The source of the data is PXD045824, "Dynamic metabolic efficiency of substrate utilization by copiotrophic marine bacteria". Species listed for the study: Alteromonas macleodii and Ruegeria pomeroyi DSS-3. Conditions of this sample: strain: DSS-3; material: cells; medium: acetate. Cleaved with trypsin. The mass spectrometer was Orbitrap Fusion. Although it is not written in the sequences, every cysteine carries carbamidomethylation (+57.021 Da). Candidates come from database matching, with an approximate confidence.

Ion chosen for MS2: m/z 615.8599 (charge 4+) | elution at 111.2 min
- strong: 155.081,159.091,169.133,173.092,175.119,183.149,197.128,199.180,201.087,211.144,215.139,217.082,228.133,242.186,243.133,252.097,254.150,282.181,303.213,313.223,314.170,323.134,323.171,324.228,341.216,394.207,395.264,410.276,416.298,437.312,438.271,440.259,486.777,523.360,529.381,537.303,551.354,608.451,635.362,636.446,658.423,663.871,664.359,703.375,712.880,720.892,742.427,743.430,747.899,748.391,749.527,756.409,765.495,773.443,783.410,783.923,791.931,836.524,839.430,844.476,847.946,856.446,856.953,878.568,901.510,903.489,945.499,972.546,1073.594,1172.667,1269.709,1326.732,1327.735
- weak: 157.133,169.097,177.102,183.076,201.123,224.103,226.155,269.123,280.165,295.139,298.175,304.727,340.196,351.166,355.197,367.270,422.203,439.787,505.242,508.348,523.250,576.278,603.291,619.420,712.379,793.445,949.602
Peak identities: y2 (303.21), y3 (416.30), y4 (529.38), y5 (658.42), y6 (773.44), y8 (901.51), y9 (972.55), y9++ (486.78), y10 (1073.59), y10++ (537.30), y11 (1172.67), y12 (1269.71), y12++ (635.36), y13 (1326.73), y13++ (663.87), y14++ (720.89), y15++ (756.41), y16++ (791.93), y17++ (856.45), b2 (242.19), b3 (313.22), b4 (410.28), b5 (523.36), b6 (636.45), b7 (749.53), b8 (878.57), b8++ (439.79), b9 (949.60), y14-NH3++ (712.38), y15-NH3++ (747.90), y16-NH3++ (783.41), y17-NH3++ (847.95), b4-NH3++ (197.13), b6-NH3 (619.42), a6 (608.45), internal GP (155.08), internal AP (169.10), internal TA (173.09), internal EA-H2O (183.08), internal PL-CO (183.15), internal EA (201.09), internal VT (201.12), internal PL (211.14), internal IE-CO (215.14), internal IE (243.13), internal GPV (254.15), internal NGP (269.12), internal PVT-H2O (280.17), internal APL (282.18), internal PVT (298.18), internal IEA (314.17), internal PLI (324.23), internal GPVT (355.20), internal APLI (395.26), internal PLII (437.31), y14-NH3++ M+1 (712.88), y17++ M+1 (856.95), y13 M+1 (1327.74)
Interpretation: IKAPLIIEAANGPVTAGADEILRK
Match probability: 99%
Modified residues: none | Monoisotopic mass: 2459.4112 Da | Error: -0.3 ppm | Share of listed intensity explained: 70% | Bonds covered: 20 of 23 | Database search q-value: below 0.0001 | Source protein: Glutamate dehydrogenase (SPO1743, Q5LSM4) | Neutral mass: 2459.410 Da | Order not shown by the fragments: I1-K2, G17-A18, R23-K24